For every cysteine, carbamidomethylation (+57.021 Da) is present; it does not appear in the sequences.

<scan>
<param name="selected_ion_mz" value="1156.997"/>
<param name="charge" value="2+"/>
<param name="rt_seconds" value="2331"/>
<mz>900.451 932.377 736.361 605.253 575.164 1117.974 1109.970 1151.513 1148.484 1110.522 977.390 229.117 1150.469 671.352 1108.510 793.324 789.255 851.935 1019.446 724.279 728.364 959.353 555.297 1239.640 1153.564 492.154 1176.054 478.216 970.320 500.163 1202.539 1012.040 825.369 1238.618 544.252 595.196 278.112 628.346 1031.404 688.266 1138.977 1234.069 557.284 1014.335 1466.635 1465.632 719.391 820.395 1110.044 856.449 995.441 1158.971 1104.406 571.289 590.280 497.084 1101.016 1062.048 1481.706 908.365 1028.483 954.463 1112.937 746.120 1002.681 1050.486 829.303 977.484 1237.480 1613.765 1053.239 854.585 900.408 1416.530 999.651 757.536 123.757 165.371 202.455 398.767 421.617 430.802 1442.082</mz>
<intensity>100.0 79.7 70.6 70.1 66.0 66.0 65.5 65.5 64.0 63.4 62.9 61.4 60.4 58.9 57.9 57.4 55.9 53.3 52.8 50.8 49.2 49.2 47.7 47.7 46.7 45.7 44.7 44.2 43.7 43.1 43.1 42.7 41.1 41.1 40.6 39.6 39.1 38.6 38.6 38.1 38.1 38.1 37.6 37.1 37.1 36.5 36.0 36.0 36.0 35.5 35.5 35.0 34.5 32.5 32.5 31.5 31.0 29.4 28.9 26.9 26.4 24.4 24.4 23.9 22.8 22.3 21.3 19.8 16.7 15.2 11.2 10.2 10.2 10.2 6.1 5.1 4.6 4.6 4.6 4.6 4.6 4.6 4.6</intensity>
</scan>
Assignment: NYVTEEGDS(ph)PLGDHVGSLSEK (moderate)
Interpreted peaks: 278.112 b2+ | 478.216 b4+ | 571.289 y11++ | 719.391 y7+ | 793.324 b7+ | 856.449 y8+ | 908.365 b8+ | 954.463 y9-NH3+ | 977.390 b9-H3PO4+ | 1028.483 y10+ | 1148.484 precursor-NH3++ | 1238.618 y12+

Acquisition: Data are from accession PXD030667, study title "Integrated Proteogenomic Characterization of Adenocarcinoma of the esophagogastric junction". The biological material was derived from Homo sapiens. Enzyme: trypsin. Data acquired on autoflex.